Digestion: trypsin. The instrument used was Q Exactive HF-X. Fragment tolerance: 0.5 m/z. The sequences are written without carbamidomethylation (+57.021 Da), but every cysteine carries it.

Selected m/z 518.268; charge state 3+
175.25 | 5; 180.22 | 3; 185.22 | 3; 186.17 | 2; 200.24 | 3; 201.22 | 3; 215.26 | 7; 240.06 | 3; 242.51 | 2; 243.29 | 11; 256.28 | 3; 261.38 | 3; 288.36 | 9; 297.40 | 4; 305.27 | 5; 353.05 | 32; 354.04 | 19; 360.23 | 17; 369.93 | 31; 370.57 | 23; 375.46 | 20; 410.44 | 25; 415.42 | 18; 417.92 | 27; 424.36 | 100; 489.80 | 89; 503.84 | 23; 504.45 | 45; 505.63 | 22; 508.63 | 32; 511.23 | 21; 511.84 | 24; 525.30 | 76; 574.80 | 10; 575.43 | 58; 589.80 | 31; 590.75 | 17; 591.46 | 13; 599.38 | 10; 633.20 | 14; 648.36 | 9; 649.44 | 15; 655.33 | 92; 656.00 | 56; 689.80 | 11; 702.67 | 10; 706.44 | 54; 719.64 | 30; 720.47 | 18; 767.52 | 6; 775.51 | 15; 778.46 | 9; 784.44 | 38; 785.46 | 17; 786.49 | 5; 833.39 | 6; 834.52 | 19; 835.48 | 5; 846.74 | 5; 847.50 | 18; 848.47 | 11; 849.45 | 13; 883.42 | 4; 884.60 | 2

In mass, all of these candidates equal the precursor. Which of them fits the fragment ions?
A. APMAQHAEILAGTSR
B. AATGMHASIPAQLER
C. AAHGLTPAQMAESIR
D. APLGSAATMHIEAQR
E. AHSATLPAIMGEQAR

C. b and y ions matched in the spectrum: 5 for A, 4 for B, 19 for C, 5 for D and 5 for E.

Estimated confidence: almost certain
Explained peaks:
y1 175.25
y2 288.36
y3 375.46
y4 504.45
y5 575.43
y6 706.44
y7 834.52
y7(2+) 417.92
b7 648.36
b8 719.64
b8(2+) 360.23
b9 847.50
b9(2+) 424.36
b10(2+) 489.80
b11(2+) 525.30
b12(2+) 589.80
b14(2+) 689.80
b9-18(2+) 415.42
b8 M+1 720.47
y7 M+1 835.48
b9 M+1 848.47